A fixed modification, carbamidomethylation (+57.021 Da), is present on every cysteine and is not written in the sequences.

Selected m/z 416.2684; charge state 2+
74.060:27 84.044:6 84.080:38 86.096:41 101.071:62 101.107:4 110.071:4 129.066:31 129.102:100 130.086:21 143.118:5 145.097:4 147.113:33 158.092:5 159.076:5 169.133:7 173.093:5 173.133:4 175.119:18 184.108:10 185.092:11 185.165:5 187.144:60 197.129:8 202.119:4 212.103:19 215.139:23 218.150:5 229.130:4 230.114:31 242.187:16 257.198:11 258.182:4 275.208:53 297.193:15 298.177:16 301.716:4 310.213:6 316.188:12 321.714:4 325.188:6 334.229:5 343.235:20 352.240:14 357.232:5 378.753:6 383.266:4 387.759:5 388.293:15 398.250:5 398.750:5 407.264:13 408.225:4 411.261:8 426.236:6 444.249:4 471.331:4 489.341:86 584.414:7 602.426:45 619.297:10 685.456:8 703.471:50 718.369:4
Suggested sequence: GATLTIKK, 0.99
Calculated monoisotopic mass: 830.5226 Da; Error: -0.4 ppm; Bond coverage: 7 of 7; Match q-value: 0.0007; Stretches of unproven order: none
Peaks accounted for:
74.060 27 immonium T
84.044 6 ?
84.080 38 immonium K-NH3
86.096 41 immonium L/I
101.071 62 a2
101.107 4 immonium K
110.071 4 ?
129.066 31 b2
129.102 100 y1-H2O
130.086 21 y1-NH3
143.118 5 ?
145.097 4 AT-CO internal
147.113 33 y1
158.092 5 ?
159.076 5 ?
169.133 7 ?
173.093 5 AT internal
173.133 4 ?
175.119 18 ?
184.108 10 ?
185.092 11 ?
185.165 5 ?
187.144 60 TL-CO internal
197.129 8 TL-H2O internal
202.119 4 a3
212.103 19 b3-H2O
215.139 23 TL internal
218.150 5 ?
229.130 4 ?
230.114 31 b3
242.187 16 IK internal
257.198 11 y2-H2O
258.182 4 y2-NH3
275.208 53 y2
297.193 15 ?
298.177 16 TLT-H2O internal
301.716 4 y5++
310.213 6 ?
316.188 12 TLT internal
321.714 4 ?
325.188 6 b4-H2O
334.229 5 ?
343.235 20 y6-H2O++
352.240 14 y6++
357.232 5 ?
378.753 6 y7-H2O++
383.266 4 ?
387.759 5 y7++
388.293 15 y3
398.250 5 ?
398.750 5 ?
407.264 13 precursor-H2O++
408.225 4 ?
411.261 8 ?
426.236 6 b5-H2O
444.249 4 b5
471.331 4 y4-H2O
489.341 86 y4
584.414 7 y5-H2O
602.426 45 y5
619.297 10 ?
685.456 8 y6-H2O
703.471 50 y6
718.369 4 ?

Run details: The sample under study is from Toxoplasma gondii ME49. Experimental condition: strain: ME49; extract: in-gel tryptic digest. For digestion, trypsin was used. Run on Orbitrap Eclipse.